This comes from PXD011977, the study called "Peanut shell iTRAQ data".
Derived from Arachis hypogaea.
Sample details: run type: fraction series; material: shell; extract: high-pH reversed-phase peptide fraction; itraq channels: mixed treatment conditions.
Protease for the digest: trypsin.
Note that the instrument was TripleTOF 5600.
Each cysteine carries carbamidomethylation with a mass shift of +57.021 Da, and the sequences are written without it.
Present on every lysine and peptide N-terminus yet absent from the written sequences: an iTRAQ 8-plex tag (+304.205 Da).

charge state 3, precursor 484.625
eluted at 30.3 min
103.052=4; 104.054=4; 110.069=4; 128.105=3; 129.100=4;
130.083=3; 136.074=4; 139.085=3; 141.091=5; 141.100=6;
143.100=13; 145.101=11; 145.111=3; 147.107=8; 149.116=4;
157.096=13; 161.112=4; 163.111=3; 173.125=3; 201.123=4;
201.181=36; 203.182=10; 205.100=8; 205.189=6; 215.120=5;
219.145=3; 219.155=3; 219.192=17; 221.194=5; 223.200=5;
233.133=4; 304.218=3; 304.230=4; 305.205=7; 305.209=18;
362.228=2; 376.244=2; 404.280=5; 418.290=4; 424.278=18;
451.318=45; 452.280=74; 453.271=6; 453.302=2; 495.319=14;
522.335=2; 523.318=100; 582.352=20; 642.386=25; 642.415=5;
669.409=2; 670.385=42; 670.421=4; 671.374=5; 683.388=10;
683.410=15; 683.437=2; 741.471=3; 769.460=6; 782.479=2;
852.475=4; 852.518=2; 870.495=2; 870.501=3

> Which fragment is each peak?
{"104.05": "Imm-M", "201.12": "internal-VT", "451.32": "y1", "452.28": "b1", "495.32": "a2", "523.32": "b2", "582.35": "y2", "642.39": "a3", "670.39": "b3", "683.41": "y3", "769.46": "b4", "782.48": "y4", "870.50": "b5"}

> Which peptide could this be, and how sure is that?
FAFVTMK, firm

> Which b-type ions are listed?
b1, b2, b3, b4 and b5.

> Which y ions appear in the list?
y1, y2, y3 and y4.

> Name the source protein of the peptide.
Small ribosomal subunit protein cS22 (Ahy_A08g040312, A0A445BZI1), residues 116 to 122; number of other genes with the same peptide: 1.

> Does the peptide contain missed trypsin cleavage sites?
No site was missed.